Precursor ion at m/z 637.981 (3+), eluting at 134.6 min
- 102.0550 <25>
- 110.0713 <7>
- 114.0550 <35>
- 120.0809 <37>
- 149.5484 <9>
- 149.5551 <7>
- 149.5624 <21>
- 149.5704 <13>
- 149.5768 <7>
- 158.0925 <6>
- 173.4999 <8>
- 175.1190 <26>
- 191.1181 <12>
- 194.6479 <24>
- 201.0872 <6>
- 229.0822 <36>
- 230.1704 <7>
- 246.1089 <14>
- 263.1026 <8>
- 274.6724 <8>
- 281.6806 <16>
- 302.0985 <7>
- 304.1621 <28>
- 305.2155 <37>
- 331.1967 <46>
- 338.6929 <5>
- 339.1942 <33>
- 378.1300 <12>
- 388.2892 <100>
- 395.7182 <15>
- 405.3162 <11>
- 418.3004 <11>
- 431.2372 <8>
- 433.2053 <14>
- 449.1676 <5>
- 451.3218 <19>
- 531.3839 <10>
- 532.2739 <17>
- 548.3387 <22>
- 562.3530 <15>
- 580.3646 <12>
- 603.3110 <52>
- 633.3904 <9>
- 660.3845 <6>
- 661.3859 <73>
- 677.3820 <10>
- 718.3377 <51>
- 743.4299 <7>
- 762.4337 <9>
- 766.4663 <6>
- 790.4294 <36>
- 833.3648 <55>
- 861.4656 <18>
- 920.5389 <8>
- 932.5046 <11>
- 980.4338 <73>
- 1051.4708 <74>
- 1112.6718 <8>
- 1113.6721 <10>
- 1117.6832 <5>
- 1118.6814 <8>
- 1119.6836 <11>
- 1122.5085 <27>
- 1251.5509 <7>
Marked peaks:
m/z 102.0550: imm. E
m/z 114.0550: b_1
m/z 120.0809: imm. F
m/z 158.0925: y_1-NH3
m/z 175.1190: y_1
m/z 201.0872: a_2
m/z 229.0822: b_2
m/z 263.1026: FD internal
m/z 302.0985: DDA internal
m/z 304.1621: y_2
m/z 305.2155: whole tag
m/z 331.1967: b_3²⁺
m/z 378.1300: FDD internal
m/z 395.7182: b_4²⁺
m/z 431.2372: b_5²⁺
m/z 433.2053: y_3
m/z 449.1676: AFDD internal
m/z 532.2739: y_4
m/z 548.3387: DK[+304.2071] internal
m/z 562.3530: K[+304.2071]E internal
m/z 603.3110: y_5
m/z 633.3904: a_3
m/z 661.3859: b_3
m/z 677.3820: DK[+304.2071]E internal
m/z 718.3377: y_6
m/z 762.4337: a_4
m/z 790.4294: b_4
m/z 833.3648: y_7
m/z 861.4656: b_5
m/z 932.5046: b_6
m/z 980.4338: y_8
m/z 1051.4708: y_9
m/z 1122.5085: y_10
m/z 1251.5509: y_11
Best hit: [+42.0106]-ADK[+304.2071]EAAFDDAVEER 0.99
Modifications: acetylation on the N-terminus and a TMTpro tag on K3
Molecular formula: C75[13C]7H127N19[15N]2O31
Calculated mass: 1910.9182 Da
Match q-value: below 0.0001
Protein match: Histone-binding protein RBBP4 (Rbbp4, Q60972)
Protein positions: 2-15
Protein's organism: Mus musculus
Order not shown by the fragments: none

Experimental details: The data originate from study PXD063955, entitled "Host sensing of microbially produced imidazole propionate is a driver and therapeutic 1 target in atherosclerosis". organism=Mus musculus. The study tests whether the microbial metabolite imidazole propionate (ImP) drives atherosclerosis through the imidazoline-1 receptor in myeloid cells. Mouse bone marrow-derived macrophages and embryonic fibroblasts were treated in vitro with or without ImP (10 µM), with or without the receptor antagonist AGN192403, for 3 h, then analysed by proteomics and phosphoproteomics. The proteins were cleaved with trypsin. Recorded with HCD fragmentation (instrument: Orbitrap Fusion).